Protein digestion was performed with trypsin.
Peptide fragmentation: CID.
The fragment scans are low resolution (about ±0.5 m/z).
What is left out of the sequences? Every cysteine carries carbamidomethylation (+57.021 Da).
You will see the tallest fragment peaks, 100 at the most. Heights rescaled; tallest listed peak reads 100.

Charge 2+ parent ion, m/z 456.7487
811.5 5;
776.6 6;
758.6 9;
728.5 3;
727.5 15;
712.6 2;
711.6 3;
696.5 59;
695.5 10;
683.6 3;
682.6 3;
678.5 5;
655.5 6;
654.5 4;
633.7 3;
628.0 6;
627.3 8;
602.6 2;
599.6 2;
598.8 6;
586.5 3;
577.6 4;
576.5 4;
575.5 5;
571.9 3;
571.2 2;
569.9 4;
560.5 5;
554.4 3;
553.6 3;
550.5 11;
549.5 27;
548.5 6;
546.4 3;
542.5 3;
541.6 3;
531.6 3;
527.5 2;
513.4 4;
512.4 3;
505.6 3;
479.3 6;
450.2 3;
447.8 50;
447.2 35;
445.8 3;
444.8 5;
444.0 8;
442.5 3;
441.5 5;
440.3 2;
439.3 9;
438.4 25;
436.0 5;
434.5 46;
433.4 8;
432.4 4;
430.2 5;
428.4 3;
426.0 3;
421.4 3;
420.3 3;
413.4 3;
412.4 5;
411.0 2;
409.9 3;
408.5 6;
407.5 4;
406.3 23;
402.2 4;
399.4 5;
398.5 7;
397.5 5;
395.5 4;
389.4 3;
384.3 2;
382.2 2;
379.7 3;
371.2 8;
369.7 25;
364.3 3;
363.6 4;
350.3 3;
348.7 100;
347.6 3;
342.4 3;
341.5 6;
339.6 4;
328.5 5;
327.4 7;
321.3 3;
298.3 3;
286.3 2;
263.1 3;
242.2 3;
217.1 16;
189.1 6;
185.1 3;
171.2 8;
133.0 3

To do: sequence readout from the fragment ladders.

The precursor's neutral mass is 911.483 Da, given m/z 456.7487 and charge 2+.

With water plus a proton (19.018) as the starting point, the y ladder from the C-terminus reads:
y(n) 321.3: +302.3 = a gap that this step does not resolve
y(n) 434.5: +113.2 = L/I
y(n) 549.5: +115.0 = D
y(n) 696.5: +147.0 = F
y(n) 811.5: +115.0 = D
Taking the last y ion from MH+ leaves 101.0 = T

b series from the N-terminal end, starting value H+ (1.007):
b2 217.1: +216.1 = a gap, perhaps D + T, or E + S
b3 364.3: +147.2 = F
b4 479.3: +115.0 = D
b(n) 758.6: +279.3 = a gap that this step does not resolve
Difference between MH+ less water and the last b ion: 135.9 = a gap that this step does not resolve

Between the cleavages of b 758.6 and y 321.3, by the precursor mass: 166.4 = a gap that this step does not resolve

The steps fix TDFDL[166.4 Da][135.9 Da], where a mass stands for residues that they leave open. L is written for L/I.

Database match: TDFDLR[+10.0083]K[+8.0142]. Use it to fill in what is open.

R[+10.0083] accounts for the 166.4 gap (calc. 166.109).
K[+8.0142] accounts for the 135.9 gap (calc. 136.109).
Its calculated mass is 911.483 Da, and the precursor gives 911.483.

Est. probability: 99%
Peak identities: b2 = 217.1 | y2 = 321.3 | y5++ = 348.7 | b3 = 364.3 | y6++ = 406.3 | y3 = 434.5 | precursor-H2O++ = 447.8 | b4 = 479.3 | y4 = 549.5 | y4 M+1 = 550.5 | y5 = 696.5 | b6 = 758.6 | y6 = 811.5